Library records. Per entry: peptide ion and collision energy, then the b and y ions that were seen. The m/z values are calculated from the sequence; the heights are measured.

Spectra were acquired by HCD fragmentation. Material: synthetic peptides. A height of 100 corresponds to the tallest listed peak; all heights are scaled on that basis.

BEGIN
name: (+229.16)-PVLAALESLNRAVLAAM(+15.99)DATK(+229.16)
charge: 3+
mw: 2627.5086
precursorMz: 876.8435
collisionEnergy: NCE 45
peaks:
327.223  4% (b1)
376.276  100% (y1)
426.291  73% (b2)
477.323  26% (y2)
539.375  65% (b3)
548.361  60% (y3)
610.413  59% (b4)
663.387  19% (y4)
681.450  61% (b5)
697.422  12% (b11(2+))
732.940  5% (b12(2+))
782.475  13% (b13(2+))
794.534  32% (b6)
839.017  5% (b14(2+))
874.535  7% (b15(2+))
923.576  37% (b7)
1010.608  24% (b8)
1237.735  9% (b10)
END

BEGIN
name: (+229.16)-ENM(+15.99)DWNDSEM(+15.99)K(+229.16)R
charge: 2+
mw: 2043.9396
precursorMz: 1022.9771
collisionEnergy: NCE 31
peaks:
175.119  25% (y1)
359.213  25% (b1)
473.256  12% (b2)
655.822  38% (y8(2+))
679.412  12% (y3)
735.318  88% (b4)
843.874  12% (y11(2+))
895.487  100% (y5)
1150.467  100% (b7)
1310.636  62% (y8)
END

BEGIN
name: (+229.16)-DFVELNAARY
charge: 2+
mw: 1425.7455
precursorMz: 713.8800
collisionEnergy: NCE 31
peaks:
182.081  3% (y1)
338.182  4% (y2)
345.197  47% (b1)
409.219  4% (y3)
480.257  6% (y4)
492.266  27% (b2)
591.334  35% (b3)
594.299  7% (y5)
623.343  54% (b9(2+))
707.383  46% (y6)
720.377  100% (b4)
833.461  40% (b5)
836.426  29% (y7)
935.495  25% (y8)
947.504  34% (b6)
1018.541  27% (b7)
1082.563  64% (y9)
1089.578  17% (b8)
END

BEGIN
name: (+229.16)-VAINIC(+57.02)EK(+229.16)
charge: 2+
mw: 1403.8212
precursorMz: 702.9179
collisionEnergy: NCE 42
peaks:
329.239  84% (b1)
376.276  44% (y1)
400.276  100% (b2)
505.318  17% (y2)
513.360  35% (b3)
627.403  47% (b4)
665.349  31% (y3)
740.487  10% (b5)
778.433  12% (y4)
892.476  15% (y5)
900.517  4% (b6)
1005.560  5% (y6)
1029.560  3% (b7)
1076.597  9% (y7)
END

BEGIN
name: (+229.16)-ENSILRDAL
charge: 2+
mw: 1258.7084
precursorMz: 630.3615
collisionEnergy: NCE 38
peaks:
132.102  10% (y1)
203.139  7% (y2)
318.166  2% (y3)
359.213  27% (b1)
471.782  33% (b6(2+))
473.256  14% (b2)
474.267  9% (y4)
529.296  100% (b7(2+))
560.288  51% (b3)
564.814  18% (b8(2+))
587.351  8% (y5)
673.372  77% (b4)
700.435  6% (y6)
786.456  28% (b5)
787.467  18% (y7)
901.510  24% (y8)
END

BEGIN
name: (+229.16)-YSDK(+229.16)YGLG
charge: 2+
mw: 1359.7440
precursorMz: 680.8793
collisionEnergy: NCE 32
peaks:
189.123  1% (y2)
393.234  30% (b1)
476.779  25% (b4(2+))
480.266  12% (b2)
558.310  37% (b5(2+))
586.821  58% (b6(2+))
595.292  100% (b3)
643.363  51% (b7(2+))
766.466  76% (y5)
881.493  9% (y6)
952.550  2% (b4)
968.525  31% (y7)
END

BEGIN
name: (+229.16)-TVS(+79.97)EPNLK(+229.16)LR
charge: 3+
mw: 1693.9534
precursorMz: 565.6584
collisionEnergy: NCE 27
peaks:
175.119  7% (y1)
288.203  1% (y2)
323.234  2% (y3(2+))
331.218  2% (b1)
379.776  2% (y4(2+))
485.324  100% (y6(2+))
549.845  42% (y7(2+))
704.386  2% (b8(2+))
726.327  5% (b4)
760.928  5% (b9(2+))
END

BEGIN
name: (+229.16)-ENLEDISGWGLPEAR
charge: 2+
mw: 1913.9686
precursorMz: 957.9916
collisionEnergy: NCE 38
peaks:
175.119  60% (y1)
246.156  100% (y2)
359.213  62% (b1)
375.199  3% (y3)
472.251  52% (y4)
473.256  64% (b2)
585.336  8% (y5)
586.340  26% (b3)
642.357  15% (y6)
715.382  24% (b4)
828.436  7% (y7)
830.409  87% (b5)
885.458  12% (y8)
943.493  18% (b6)
972.490  21% (y9)
1030.525  9% (b7)
1085.574  50% (y10)
1087.547  16% (b8)
1200.601  14% (y11)
1273.626  5% (b9)
1329.643  9% (y12)
1330.648  19% (b10)
1442.727  6% (y13)
1443.732  8% (b11)
1556.770  7% (y14)
END

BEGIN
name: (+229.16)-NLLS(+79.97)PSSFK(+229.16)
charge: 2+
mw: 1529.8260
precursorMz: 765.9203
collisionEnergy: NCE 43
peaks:
344.213  100% (b1)
376.276  28% (y1)
457.297  53% (b2)
523.344  12% (y2)
570.381  18% (b3)
610.376  13% (y3)
697.408  5% (y4)
794.461  22% (y5)
END

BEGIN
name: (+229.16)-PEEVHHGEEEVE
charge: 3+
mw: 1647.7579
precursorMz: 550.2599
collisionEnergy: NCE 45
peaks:
148.060  100% (y1)
247.129  18% (y2)
411.221  9% (b5(2+))
456.266  24% (b2)
479.751  21% (b6(2+))
508.262  38% (b7(2+))
572.783  36% (b8(2+))
585.308  100% (b3)
637.304  24% (b9(2+))
684.377  85% (b4)
701.825  4% (b10(2+))
821.435  91% (b5)
END

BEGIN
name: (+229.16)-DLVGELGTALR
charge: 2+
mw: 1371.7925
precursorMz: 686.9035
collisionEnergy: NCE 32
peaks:
175.119  100% (y1)
288.203  5% (y2)
345.197  92% (b1)
359.240  7% (y3)
458.281  60% (b2)
460.288  5% (y4)
517.309  15% (y5)
557.350  62% (b3)
614.371  17% (b4)
630.393  58% (y6)
743.414  84% (b5)
759.436  8% (y7)
816.457  75% (y8)
856.498  26% (b6)
913.519  18% (b7)
915.526  51% (y9)
1014.567  21% (b8)
1028.610  62% (y10)
1085.604  34% (b9)
1198.688  29% (b10)
END

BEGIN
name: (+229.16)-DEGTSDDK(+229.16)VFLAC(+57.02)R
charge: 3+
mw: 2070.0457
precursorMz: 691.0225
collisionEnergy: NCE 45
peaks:
175.119  100% (y1)
335.150  21% (y2)
345.197  90% (b1)
406.187  29% (y3)
474.240  40% (b2)
519.271  23% (y4)
531.261  31% (b3)
561.836  27% (y7(2+))
619.350  15% (y8(2+))
632.309  27% (b4)
653.830  62% (b8(2+))
666.339  38% (y5)
676.863  1% (y9(2+))
703.364  29% (b9(2+))
765.408  19% (y6)
776.898  13% (b10(2+))
799.414  3% (y12(2+))
834.368  48% (b6)
863.935  4% (y13(2+))
948.974  4% (b13(2+))
949.395  80% (b7)
1122.666  2% (y7)
1237.693  2% (y8)
END